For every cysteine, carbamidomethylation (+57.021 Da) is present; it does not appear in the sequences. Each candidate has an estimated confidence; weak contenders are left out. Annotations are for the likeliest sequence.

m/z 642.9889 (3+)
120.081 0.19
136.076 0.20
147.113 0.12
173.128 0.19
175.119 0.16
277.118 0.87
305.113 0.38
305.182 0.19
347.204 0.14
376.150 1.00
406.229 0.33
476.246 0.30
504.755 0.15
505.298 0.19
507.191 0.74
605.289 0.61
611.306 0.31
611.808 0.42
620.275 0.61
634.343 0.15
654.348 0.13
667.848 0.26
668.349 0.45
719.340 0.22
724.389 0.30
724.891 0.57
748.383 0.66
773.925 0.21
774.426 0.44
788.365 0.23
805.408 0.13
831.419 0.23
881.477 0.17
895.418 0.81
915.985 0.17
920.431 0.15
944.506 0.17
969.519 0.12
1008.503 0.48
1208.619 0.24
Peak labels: y1 +K (147.113) | y3 +SA (305.182) | y4 +T (406.229) | y5 +V (505.298) | y6 +E (634.343) | y7 +N (748.383) | y8 +M(+15.99) (895.418) | y9 +L (1008.503) | y9²⁺ (504.755) | y11 +SL (1208.619) | y12²⁺ +V (654.348) | b2 +(+26.02)-DY (305.113) | b3 +A (376.150) | b4 +M (507.191) | b5 +I (620.275) | b6 +V (719.340) | y8-CH4SO (831.419) | y9-CH4SO (944.506) | b7-H2O (788.365) | a2 (277.118) | imm. Y (136.076)
Candidate sequences:
- (+26.02)-DYAMIVSLLM(+15.99)NEVTSAK (prob. 85%)
Error: -1.5 ppm | Share of listed intensity explained: 60% | From protein: Chromosome condensation protein dpy-27 (dpy-27, P48996) | Position in protein: 1146-1162 | Precursor neutral mass: 1925.945 Da | Order taken from the database: D1-Y2, S7-L8, S15-A16

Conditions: Sampled organism(s): Caenorhabditis elegans. Conditions of this sample: treatment: BS3 cross-linking; dose: 0.5 mM BS3; extract: in-gel trypsin digest of cross-linked bands. Protein cleavage by trypsin. Run on Orbitrap Ascend.